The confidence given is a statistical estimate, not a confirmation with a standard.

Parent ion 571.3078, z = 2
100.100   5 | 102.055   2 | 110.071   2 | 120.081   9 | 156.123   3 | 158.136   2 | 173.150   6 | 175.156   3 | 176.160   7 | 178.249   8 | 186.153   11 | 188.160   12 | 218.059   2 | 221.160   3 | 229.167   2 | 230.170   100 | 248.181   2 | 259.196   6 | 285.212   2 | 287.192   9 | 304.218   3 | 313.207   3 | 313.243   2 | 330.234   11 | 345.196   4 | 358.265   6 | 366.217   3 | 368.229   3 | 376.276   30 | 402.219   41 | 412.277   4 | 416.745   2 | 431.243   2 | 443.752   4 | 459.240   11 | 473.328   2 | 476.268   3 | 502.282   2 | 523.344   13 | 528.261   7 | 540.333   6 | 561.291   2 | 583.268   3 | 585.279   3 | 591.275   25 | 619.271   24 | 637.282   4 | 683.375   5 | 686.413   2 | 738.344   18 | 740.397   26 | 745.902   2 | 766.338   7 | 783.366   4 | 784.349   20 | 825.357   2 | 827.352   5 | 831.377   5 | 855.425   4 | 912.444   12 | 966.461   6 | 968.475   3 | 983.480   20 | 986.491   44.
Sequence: [+42.0106]-NFSEVFK[+229.1629]
Est. probability: 75%
Also possible: something else (prob. 25%)
Fragment matches: Imm-E = 102.055; Imm-F = 120.081; whole tag = 230.170; y(1)-H2O = 358.265; y(1) = 376.276; y(2) = 523.344; a(5) = 591.275; b(5) = 619.271; a(6) = 738.344; b(6) = 766.338

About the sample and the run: Sample source (organism): Homo sapiens. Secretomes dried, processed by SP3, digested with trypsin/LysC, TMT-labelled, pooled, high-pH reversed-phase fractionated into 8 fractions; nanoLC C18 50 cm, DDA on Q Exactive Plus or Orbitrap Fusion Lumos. Sample details: material: secretome (cell culture supernatant). Protein digestion was performed with trypsin.